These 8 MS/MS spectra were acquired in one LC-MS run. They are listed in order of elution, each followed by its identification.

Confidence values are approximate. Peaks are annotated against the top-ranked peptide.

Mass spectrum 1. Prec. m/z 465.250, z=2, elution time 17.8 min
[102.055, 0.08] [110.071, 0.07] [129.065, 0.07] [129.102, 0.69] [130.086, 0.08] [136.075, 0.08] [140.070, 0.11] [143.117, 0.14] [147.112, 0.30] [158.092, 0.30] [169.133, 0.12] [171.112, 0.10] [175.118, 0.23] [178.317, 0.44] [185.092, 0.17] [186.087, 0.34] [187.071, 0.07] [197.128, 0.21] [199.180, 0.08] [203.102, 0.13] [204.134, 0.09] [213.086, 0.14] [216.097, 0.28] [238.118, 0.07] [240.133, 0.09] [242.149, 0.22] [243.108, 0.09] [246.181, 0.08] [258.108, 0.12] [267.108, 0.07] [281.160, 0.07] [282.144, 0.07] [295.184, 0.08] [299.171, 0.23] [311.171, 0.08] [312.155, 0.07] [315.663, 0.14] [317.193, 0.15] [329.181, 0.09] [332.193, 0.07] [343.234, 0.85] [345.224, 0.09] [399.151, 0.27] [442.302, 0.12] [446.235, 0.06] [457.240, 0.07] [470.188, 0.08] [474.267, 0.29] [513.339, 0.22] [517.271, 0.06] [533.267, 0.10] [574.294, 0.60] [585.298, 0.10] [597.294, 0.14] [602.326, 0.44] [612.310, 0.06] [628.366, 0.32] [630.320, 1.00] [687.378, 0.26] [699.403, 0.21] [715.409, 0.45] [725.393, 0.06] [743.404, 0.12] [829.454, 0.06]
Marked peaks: 147.112 y(1) +K, 246.181 y(2) +V, 343.234 y(3) +P, 442.302 y(4) +V, 513.339 y(5) +A, 628.366 y(6) +D, 699.403 y(7) +A, 129.102 y(1)-H2O, 130.086 y(1)-NH3, 213.086 b(2)-H2O, 399.151 b(4)-H2O, 470.188 b(5)-H2O, 102.055 a(1), 203.102 a(2), 258.108 int(ADA)
Rank 1: ETADAVPVK
Probability correct: 99%
Alternative assignments: n/a
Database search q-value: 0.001

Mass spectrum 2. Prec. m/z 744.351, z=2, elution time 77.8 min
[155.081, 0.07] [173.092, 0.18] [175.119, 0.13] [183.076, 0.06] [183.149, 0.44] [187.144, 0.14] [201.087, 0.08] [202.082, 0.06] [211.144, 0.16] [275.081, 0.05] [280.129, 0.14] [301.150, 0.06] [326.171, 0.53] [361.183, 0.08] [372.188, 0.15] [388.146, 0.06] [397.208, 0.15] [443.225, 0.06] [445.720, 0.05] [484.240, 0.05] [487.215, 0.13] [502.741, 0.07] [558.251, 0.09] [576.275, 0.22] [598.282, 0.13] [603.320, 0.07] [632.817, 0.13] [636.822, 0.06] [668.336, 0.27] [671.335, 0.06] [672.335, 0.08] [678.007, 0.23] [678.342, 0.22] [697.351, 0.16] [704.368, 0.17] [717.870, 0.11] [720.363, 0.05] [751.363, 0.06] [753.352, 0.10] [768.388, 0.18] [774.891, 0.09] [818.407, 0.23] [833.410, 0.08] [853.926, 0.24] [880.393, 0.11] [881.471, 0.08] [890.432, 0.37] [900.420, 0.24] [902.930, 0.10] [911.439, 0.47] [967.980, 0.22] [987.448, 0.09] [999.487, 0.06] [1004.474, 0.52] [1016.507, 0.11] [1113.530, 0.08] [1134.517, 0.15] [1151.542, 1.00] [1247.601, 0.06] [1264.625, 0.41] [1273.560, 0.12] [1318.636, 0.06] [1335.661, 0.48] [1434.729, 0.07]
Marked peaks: 175.119 y(1) +R, 753.352 y(6), 900.420 y(7) +F, 999.487 y(8) +V, 1113.530 y(9) +N, 1273.560 y(10) +C(cam), 187.144 a(2)
Rank 1: TIC(cam)NVFFENSTR
Probability correct: 90%
Alternative assignments: n/a
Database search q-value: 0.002
Further peaks fit a co-eluting peptide: EAPLDASNVAIFNGETNKADR (3+), giving 201.087 b(2), 361.183 y(3), 603.320 y(5), 704.368 y(6), 833.410 y(7), 890.432 y(8), 1004.474 y(9), 1151.542 y(10), 1264.625 y(11), 1335.661 y(12), 1434.729 y(13)

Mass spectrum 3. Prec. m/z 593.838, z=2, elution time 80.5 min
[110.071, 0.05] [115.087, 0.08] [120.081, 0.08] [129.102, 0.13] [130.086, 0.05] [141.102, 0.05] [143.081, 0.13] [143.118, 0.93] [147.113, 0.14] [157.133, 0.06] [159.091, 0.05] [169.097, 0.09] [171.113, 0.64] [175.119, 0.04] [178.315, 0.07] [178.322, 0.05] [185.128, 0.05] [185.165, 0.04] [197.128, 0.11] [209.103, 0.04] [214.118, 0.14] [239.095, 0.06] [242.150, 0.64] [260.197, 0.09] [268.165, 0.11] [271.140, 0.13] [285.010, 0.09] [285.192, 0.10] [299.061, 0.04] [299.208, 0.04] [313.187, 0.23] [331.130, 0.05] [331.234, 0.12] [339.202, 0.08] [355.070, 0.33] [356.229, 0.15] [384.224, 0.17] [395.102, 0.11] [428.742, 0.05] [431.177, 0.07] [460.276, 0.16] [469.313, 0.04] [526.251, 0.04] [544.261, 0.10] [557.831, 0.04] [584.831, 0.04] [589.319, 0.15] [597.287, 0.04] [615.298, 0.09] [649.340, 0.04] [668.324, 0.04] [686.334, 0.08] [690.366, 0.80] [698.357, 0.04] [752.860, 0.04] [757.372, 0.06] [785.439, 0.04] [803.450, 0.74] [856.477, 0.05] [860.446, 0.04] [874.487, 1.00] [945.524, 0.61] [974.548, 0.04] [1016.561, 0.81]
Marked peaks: 147.113 y(1) +K, 260.197 y(2) +L, 331.234 y(3) +A, 460.276 y(4) +E, 589.319 y(5) +E, 690.366 y(6) +T, 803.450 y(7) +L, 874.487 y(8) +A, 945.524 y(9) +A, 1016.561 y(10) +A, 171.113 b(2) +GI, 242.150 b(3) +A, 313.187 b(4) +A, 384.224 b(5) +A, 129.102 y(1)-H2O, 130.086 y(1)-NH3, 785.439 y(7)-H2O, 856.477 y(8)-H2O, 428.742 y(8)-H2O++, 143.118 a(2), 285.192 a(4), 356.229 a(5), 584.831 precursor-H2O++, 115.087 int(AA-CO), 143.081 int(AA), 157.133 int(IA-CO), 185.128 int(IA), 214.118 int(AAA), 431.177 int(TEEA)
Rank 1: GIAAALTEEALK
Probability correct: 99%
Alternative assignments: n/a
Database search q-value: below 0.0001

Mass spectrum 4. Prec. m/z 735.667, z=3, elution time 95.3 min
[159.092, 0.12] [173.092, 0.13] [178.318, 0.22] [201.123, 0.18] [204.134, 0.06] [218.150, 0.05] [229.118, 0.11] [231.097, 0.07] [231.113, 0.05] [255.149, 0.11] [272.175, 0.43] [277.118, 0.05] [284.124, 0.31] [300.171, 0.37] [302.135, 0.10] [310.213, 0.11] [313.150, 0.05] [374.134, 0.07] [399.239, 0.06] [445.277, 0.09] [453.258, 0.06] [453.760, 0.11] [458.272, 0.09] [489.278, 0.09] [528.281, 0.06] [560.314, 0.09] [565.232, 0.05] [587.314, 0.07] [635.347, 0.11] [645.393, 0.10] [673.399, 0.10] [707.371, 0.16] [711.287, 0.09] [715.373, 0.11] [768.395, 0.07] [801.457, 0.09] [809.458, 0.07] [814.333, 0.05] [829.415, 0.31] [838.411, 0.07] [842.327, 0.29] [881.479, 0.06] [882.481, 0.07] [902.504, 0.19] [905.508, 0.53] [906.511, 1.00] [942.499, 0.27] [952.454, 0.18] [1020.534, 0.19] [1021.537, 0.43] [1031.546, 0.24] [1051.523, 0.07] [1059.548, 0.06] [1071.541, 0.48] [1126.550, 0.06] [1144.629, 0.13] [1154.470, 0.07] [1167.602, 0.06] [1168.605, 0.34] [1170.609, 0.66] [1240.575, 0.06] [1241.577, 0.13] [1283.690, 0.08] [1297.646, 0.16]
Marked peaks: 204.134 y(2) +GK, 707.371 y(7), 838.411 y(8) +M, 952.454 y(9) +N, 1051.523 y(10) +V, 711.287 b(7), 842.327 b(8) +M, 1154.470 b(11) +PSQ, 814.333 a(8)
Rank 1: DMVHNGGMPSQVNMGAFEVGK
Probability correct: 90%
Alternative assignments: n/a
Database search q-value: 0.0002
Further peaks fit a co-eluting peptide: WLVELNQESVPR (2+), giving 300.171 b(2), 399.239 b(3), 458.272 y(4), 528.281 b(4), 587.314 y(5), 715.373 y(6), 829.415 y(7), 942.499 y(8), 1071.541 y(9), 1170.609 y(10), 1283.690 y(11)

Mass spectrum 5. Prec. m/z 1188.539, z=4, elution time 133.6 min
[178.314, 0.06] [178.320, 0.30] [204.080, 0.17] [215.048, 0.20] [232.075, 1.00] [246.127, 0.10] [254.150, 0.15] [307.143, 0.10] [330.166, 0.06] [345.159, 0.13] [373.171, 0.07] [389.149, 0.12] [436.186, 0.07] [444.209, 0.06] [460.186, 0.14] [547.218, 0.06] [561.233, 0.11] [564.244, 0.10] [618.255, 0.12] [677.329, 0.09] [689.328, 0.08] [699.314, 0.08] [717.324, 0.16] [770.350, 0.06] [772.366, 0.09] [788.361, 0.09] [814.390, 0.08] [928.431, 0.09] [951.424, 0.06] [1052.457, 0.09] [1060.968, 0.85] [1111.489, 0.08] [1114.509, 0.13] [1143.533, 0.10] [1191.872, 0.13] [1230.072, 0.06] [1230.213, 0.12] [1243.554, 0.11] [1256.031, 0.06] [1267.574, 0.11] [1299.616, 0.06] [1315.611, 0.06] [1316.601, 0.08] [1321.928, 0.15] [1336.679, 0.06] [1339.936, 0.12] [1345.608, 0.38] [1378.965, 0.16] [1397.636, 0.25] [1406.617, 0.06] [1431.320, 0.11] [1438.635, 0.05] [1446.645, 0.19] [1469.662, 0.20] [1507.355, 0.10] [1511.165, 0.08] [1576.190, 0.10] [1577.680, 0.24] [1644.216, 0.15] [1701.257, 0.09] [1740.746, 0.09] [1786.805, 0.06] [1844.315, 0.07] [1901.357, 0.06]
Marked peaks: 307.143 y(2) +C(cam)K, 436.186 y(3) +E, 564.244 y(4) +Q, 677.329 y(5) +L, 814.390 y(6) +H, 928.431 y(7) +N, 1114.509 y(8) +W, 1243.554 y(9) +E, 1406.617 y(10) +Y, 1577.680 y(12) +GN, 1740.746 y(13) +Y, 1060.968 y(16)++ +PPW, 1111.489 y(17)++ +T, 1256.031 y(19)++ +C(cam)E, 1446.645 y(23)++, 1511.165 y(24)++ +E, 1644.216 y(26)++ +HE, 1786.805 y(29)++ +TAI, 1844.315 y(30)++ +D, 1267.574 y(31)+++ +L, 1321.928 y(32)+++ +Y, 1345.608 y(33)+++ +A, 1397.636 y(35)+++ +GV, 1431.320 y(36)+++ +T, 1469.662 y(37)+++ +D, 1507.355 y(38)+++ +I, 232.075 b(2) +AC(cam), 345.159 b(3) +I, 460.186 b(4) +D, 561.233 b(5) +T, 618.255 b(6) +G, 717.324 b(7) +V, 788.361 b(8) +A, 951.424 b(9) +Y, 547.218 y(4)-NH3, 330.166 y(5)-H2O++, 1052.457 y(16)-NH3++, 699.314 b(7)-H2O, 770.350 b(8)-H2O, 204.080 a(2), 689.328 a(7), 373.171 int(DTGV), 389.149 int(C(cam)ID)
Rank 1: AC(cam)IDTGVAYLDTAIHEEPGKVC(cam)ETPPWYGNYEWNHLQEC(cam)K
Probability correct: 99%
Alternative assignments: n/a
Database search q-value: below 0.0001

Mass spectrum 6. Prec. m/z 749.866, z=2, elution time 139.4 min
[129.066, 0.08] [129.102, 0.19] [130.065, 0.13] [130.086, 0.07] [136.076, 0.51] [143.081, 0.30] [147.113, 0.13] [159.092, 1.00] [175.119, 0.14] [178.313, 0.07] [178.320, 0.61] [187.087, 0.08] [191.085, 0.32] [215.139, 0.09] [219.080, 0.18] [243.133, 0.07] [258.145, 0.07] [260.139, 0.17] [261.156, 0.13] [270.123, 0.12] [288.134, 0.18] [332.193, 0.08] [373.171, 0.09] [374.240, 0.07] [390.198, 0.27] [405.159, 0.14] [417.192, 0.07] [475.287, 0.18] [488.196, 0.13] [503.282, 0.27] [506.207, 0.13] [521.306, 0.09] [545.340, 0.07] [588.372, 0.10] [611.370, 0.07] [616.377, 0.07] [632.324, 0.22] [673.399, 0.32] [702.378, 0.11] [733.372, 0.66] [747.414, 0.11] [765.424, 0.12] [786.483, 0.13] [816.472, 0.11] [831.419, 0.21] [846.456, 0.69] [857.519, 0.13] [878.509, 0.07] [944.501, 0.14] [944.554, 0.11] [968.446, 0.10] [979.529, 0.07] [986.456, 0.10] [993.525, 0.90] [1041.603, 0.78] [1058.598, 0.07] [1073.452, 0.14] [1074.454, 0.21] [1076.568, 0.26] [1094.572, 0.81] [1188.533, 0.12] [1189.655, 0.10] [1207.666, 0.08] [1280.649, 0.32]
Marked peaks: 147.113 y(1) +K, 390.198 y(3) +NE, 503.282 y(4) +L, 632.324 y(5) +E, 733.372 y(6) +T, 846.456 y(7) +L, 993.525 y(8) +F, 1094.572 y(9) +T, 1280.649 y(10) +W, 219.080 b(2) +SM, 405.159 b(3) +W, 506.207 b(4) +T, 129.102 y(1)-H2O, 130.086 y(1)-NH3, 258.145 y(2)-H2O, 373.171 y(3)-NH3, 1076.568 y(9)-H2O, 488.196 b(4)-H2O, 191.085 a(2), 215.139 int(LT), 243.133 int(EL), 260.139 int(WT-CO), 270.123 int(WT-H2O), 288.134 int(WT), 159.092 imm W
Rank 1: SMWTFLTELNEK
Probability correct: 99%
Alternative assignments: n/a
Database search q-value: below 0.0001
Further peaks fit a co-eluting peptide: LSAHGLSVLDTLPSALGAGLVTR (3+), giving 175.119 y(1), 545.340 y(5), 616.377 y(6), 673.399 y(7), 765.424 b(8), 786.483 y(8), 857.519 y(9), 878.509 b(9), 944.554 y(10), 1041.603 y(11), 1207.666 b(12)

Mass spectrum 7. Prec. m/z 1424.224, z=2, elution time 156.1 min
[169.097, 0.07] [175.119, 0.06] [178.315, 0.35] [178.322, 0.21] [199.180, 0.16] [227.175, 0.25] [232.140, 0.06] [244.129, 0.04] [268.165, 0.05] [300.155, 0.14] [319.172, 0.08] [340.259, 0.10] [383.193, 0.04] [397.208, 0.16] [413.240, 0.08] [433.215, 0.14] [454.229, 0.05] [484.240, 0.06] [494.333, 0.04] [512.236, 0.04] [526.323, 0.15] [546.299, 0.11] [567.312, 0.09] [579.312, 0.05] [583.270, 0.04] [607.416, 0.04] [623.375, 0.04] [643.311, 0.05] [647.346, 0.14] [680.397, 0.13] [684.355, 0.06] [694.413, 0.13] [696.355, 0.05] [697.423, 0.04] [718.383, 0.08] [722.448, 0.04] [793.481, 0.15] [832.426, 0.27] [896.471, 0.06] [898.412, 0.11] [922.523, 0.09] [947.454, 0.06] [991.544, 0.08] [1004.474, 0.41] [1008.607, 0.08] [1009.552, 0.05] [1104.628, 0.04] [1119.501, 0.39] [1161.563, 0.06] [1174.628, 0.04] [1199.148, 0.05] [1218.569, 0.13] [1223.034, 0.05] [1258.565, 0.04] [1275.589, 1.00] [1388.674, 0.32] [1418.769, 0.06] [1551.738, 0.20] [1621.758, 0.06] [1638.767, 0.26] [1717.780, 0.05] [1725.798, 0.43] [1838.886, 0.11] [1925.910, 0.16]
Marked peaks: 175.119 y(1) +R, 232.140 y(2) +G, 319.172 y(3) +S, 433.215 y(4) +N, 546.299 y(5) +L, 647.346 y(6) +T, 718.383 y(7) +A, 832.426 y(8) +N, 947.454 y(9) +D, 1004.474 y(10) +G, 1119.501 y(11) +D, 1218.569 y(12) +V, 1275.589 y(13) +G, 1388.674 y(14) +I, 1551.738 y(15) +Y, 1638.767 y(16) +S, 1725.798 y(17) +S, 1838.886 y(18) +L, 1925.910 y(19) +S, 1161.563 y(23)++, 227.175 b(2) +II, 340.259 b(3) +L, 526.323 b(5) +AD, 623.375 b(6) +P, 694.413 b(7) +A, 793.481 b(8) +V, 922.523 b(9) +E, 1009.552 b(10) +S, 1258.565 y(13)-NH3, 991.544 b(10)-H2O, 1104.628 b(11)-H2O, 199.180 a(2), 169.097 int(PA), 268.165 int(PAV), 300.155 int(LAD), 383.193 int(DPAV), 397.208 int(LADP), 413.240 int(ILAD), 484.240 int(PAVES)
Rank 1: IILADPAVESLSSYIGVDGDNATLNSGR
Probability correct: 99%
Alternative assignments: n/a
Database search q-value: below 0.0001

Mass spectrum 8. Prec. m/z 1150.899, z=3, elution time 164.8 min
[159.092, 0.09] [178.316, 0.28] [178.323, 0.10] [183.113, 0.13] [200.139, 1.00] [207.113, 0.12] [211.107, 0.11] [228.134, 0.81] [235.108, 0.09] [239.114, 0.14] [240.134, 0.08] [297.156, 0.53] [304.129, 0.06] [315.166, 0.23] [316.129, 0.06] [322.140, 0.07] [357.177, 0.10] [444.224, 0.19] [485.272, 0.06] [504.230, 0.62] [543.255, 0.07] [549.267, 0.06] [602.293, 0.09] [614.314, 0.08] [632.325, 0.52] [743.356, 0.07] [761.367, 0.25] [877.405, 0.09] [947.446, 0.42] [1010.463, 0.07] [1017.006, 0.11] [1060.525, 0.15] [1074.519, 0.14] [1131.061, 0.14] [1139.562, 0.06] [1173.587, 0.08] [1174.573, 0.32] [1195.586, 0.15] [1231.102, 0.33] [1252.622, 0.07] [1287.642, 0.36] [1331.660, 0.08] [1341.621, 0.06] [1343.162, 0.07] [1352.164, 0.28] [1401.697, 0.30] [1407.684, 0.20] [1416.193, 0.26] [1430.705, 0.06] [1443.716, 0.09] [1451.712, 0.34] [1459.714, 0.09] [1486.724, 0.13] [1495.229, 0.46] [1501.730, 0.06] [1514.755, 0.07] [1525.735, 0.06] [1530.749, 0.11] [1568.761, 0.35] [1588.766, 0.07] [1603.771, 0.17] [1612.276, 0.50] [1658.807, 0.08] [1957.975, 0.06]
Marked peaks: 504.230 y(5), 632.325 y(6) +K, 761.367 y(7) +E, 947.446 y(8) +W, 1060.525 y(9) +L, 1174.573 y(10) +N, 1401.697 y(13) +GGI, 1530.749 y(14) +E, 1658.807 y(15) +Q, 1017.006 y(18)++ +RFA, 1074.519 y(19)++ +D, 1131.061 y(20)++ +I, 1195.586 y(21)++ +E, 1231.102 y(22)++ +A, 1352.164 y(24)++ +EL, 1416.193 y(25)++ +Q, 1451.712 y(26)++ +A, 1495.229 y(27)++ +S, 1568.761 y(28)++ +F, 1612.276 y(29)++ +S, 228.134 b(2) +NL, 315.166 b(3) +S, 549.267 b(5) +FS, 877.405 b(8) +AQE, 1252.622 b(23)++, 614.314 y(6)-H2O, 743.356 y(7)-H2O, 1343.162 y(24)-H2O++, 1407.684 y(25)-NH3++, 1486.724 y(27)-NH3++, 1603.771 y(29)-NH3++, 211.107 b(2)-NH3, 297.156 b(3)-H2O, 444.224 b(4)-H2O, 602.293 b(6)-H2O, 200.139 a(2), 207.113 int(SF-CO), 235.108 int(SF), 304.129 int(SFS-H2O), 316.129 int(WE), 322.140 int(SFS), 357.177 int(EGGI), 543.255 int(NLWE), 159.092 imm W
Rank 1: NLSFSAQELAEIDRFAQEGGINLWEKPSTAE
Probability correct: 99%
Alternative assignments: n/a
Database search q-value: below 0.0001

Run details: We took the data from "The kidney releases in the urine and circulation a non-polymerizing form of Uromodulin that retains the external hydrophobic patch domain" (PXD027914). Sample details: organism: Homo sapiens; method: Orbitrap Fusion Lumos, trypsin digest, EThcD. Digestion enzyme: trypsin. The experiment used HCD for fragmentation.